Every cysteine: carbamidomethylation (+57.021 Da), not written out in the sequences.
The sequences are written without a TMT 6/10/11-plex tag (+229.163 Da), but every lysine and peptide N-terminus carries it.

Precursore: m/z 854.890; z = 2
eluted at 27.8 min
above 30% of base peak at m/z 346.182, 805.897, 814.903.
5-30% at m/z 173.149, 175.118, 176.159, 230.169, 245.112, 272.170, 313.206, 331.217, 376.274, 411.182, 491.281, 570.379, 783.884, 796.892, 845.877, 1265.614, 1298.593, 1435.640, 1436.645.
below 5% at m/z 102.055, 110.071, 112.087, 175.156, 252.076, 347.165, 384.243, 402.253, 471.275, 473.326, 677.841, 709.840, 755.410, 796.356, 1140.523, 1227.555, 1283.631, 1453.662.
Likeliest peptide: T[Phospho]ASGSSITSFDGNR (probable, 85%)
Mods: phosphorylation on T1
Elemental formula: C64[13C]4H111N19[15N]O29P
Explained intensity: 52%
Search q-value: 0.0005
Protein: Protein NDRG1a isoform X1 (ndrg1a, A0AC58HZ95)
Position in protein: 327-340
Organism: Danio rerio
Measured neutral mass: 1707.765 Da
Residues the ladder does not order: G4-I7, T8-D11, G12-N13
Ion assignments:
ion	m/z
imm. R-NH3	112.087
y1	175.118
whole tag	230.169
y3	346.182
b2-H3PO4	384.243
b1	411.182
b3-H3PO4	471.275
y7	796.356
parent-H3PO4^2+	805.897
parent-H2O^2+	845.877
y11	1140.523
y12	1227.555
b11-H3PO4	1265.614
y13	1298.593

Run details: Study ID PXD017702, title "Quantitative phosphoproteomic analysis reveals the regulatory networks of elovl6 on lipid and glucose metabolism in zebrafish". The origin of the sample is Danio rerio. The study asks how loss of the fatty acid elongase elovl6 rewires lipid and glucose metabolism in zebrafish liver. Livers of wild-type and elovl6 knockout fish (three fish pooled per sample, three samples per genotype) were analysed by transcriptomics, TMT proteomics and TMT phosphoproteomics. These runs are high-pH fractions of one TMT-labelled, phosphopeptide-enriched pool holding both genotypes. Proteolysis was carried out with trypsin. Note that the data were acquired on Q Exactive Plus with HCD fragmentation.